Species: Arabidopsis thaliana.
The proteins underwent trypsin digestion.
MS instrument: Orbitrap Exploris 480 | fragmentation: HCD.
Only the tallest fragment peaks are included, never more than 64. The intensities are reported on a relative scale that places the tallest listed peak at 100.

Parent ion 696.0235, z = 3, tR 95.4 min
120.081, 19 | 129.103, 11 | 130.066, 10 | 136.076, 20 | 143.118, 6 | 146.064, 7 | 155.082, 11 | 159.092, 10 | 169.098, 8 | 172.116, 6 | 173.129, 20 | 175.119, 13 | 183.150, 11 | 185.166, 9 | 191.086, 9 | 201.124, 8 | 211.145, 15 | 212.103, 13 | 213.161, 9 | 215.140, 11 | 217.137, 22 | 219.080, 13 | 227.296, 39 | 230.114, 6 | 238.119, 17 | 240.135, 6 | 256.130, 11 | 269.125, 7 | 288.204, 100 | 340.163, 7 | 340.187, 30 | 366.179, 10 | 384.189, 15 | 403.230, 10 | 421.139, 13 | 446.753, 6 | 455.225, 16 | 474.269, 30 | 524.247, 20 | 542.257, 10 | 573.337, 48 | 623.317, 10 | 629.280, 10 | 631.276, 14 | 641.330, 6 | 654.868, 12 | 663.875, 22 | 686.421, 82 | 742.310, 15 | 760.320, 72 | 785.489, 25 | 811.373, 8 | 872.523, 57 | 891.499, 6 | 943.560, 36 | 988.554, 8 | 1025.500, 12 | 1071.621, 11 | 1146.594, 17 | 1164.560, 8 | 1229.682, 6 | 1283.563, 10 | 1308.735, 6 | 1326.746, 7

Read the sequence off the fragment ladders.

The precursor sits at m/z 696.0235 with charge 3+, so the neutral mass is 2085.049 Da.

y ladder (C-terminus first), start = water + proton (19.018):
y1 175.119: +156.101 = R
y2 288.204: +113.085 = L/I
y3 403.230: +115.026 = D
y4 474.269: +71.039 = A
y5 573.337: +99.068 = V
y6 686.421: +113.084 = L/I
y7 785.489: +99.068 = V
y8 872.523: +87.034 = S
y9 943.560: +71.037 = A
y10 1071.621: +128.061 = Q
y12 1229.682: +158.061 = tentatively A + S, or G + T, order unknown
y13 1326.746: +97.064 = P
MH+ minus the last y ion: 759.31 = residues not identified by this step

Stepping through the b ions from the N-terminus, beginning from a proton (1.007):
b2 219.080: +218.073 = tentatively A + M(+15.99), or M + S, order unknown
b4 421.139: +202.059 = tentatively A + M, or D + S, order unknown
b6 631.276: +210.137 = tentatively L/I + P, order unknown
b7 760.320: +129.044 = E

These singly charged ions give only part of the sequence: (218.073 Da)(202.059 Da)(210.137 Da)EP(158.061 Da)QASVLVADLR. L is written for L/I.

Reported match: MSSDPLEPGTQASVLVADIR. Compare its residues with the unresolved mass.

- MS: calculated 218.073, observed 218.073
- SD: calculated 202.059, observed 202.059
- PL: calculated 210.137, observed 210.137
- GT: calculated 158.069, observed 158.061
Calculated mass 2085.041 Da; observed 2085.049 Da.

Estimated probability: 99%
Peak labels:
mz,ion
155.082,internal-PG
175.119,y1
183.150,internal-PL-CO
185.166,internal-VL-CO
191.086,a2
211.145,internal-PL
212.103,internal-TQ-H2O
213.161,internal-VL
219.080,b2
230.114,internal-TQ
238.119,internal-PGT-H2O
256.130,internal-PGT
288.204,y2
340.187,internal-PLE
384.189,internal-PGTQ
403.230,y3
421.139,b4
455.225,internal-PGTQA
474.269,y4
542.257,internal-PGTQAS
573.337,y5
631.276,b6
654.868,y13-H2O^2
663.875,y13^2
686.421,y6
742.310,b7-H2O
760.320,b7
785.489,y7
872.523,y8
943.560,y9
1071.621,y10
1229.682,y12
1283.563,b13-H2O
1308.735,y13-H2O
1326.746,y13